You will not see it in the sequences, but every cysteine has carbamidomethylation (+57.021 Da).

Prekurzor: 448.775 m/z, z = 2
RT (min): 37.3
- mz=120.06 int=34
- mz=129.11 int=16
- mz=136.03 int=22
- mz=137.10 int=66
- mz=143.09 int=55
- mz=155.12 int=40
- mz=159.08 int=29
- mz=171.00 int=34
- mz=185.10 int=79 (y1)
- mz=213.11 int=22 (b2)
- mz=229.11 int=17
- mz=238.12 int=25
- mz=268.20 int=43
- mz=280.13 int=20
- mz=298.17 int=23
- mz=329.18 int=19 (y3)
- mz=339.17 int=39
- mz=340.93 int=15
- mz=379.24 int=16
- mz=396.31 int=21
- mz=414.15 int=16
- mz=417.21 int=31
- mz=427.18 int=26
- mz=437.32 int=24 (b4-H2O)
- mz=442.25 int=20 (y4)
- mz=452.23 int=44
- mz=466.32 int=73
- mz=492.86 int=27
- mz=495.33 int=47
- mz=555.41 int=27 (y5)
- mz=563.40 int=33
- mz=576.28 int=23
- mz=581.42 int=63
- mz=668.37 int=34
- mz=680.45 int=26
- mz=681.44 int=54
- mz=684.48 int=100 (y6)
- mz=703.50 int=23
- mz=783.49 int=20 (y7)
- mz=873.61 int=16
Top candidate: LVEIIGSR[Label:13C(6)15N(4)] (almost certain, 99%)
Formula: C33[13C]6H71N7[15N]4O12
Backbone bonds with an ion: 6 of 7
Species: Homo sapiens
Neutral mass: 895.535 Da
Order not shown by the fragments: G6-S7

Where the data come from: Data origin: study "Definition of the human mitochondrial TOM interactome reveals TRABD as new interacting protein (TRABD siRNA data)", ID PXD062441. Species sampled: Homo sapiens. The sample: strain: HEK293 Flp-In T-REx; material: whole cell lysate; medium: SILAC DMEM high glucose with 10% dialyzed FBS; time: 72 h after siRNA transfection; silac mix: TRABD siRNA versus non-targeting siRNA. Cleaved with trypsin. MS instrument: Orbitrap Ascend | fragmentation: HCD. Fragment masses are of low resolution, good to about 0.5 m/z.